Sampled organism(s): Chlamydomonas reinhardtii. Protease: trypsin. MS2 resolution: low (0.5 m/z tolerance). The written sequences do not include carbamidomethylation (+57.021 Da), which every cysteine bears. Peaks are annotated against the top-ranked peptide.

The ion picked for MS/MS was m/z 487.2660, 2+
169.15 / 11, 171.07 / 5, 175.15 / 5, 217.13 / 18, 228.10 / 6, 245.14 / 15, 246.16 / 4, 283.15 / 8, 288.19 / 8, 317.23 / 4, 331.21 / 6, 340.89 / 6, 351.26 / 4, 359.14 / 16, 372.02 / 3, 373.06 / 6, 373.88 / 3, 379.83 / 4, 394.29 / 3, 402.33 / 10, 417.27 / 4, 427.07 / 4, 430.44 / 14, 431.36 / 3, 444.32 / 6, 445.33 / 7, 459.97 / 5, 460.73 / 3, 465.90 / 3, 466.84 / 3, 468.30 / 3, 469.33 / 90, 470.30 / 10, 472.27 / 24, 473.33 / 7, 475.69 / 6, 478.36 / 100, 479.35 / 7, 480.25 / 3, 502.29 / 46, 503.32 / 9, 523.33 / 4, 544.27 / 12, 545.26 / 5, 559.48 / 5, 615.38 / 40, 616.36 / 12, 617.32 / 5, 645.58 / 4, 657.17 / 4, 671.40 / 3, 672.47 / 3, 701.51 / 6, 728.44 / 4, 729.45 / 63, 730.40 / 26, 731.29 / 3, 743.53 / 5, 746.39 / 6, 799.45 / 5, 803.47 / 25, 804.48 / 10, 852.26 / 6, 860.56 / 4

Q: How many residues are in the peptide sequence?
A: It contains 10 residues.

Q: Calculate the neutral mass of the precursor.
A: It is 972.517 Da, since (m/z − 1.00728) × 2 gives that value.

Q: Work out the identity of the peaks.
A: {"175.15": "y1", "246.16": "y2", "317.23": "y3", "445.33": "y4", "502.29": "y5", "615.38": "y6", "746.39": "y7", "803.47": "y8", "402.33": "y8^2", "171.07": "b2", "359.14": "b4", "472.27": "b5", "728.44": "b8", "799.45": "b9", "331.21": "a4", "444.32": "a5", "478.36": "p-H2O^2", "473.33": "b5 iso1", "503.32": "y5 iso1", "616.36": "y6 iso1", "804.48": "y8 iso1"}

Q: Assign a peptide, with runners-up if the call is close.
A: {"VAGMLGQAAR": 0.99}

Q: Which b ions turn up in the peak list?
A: b2, b4, b5, b8 and b9.

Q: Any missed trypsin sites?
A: Zero missed sites.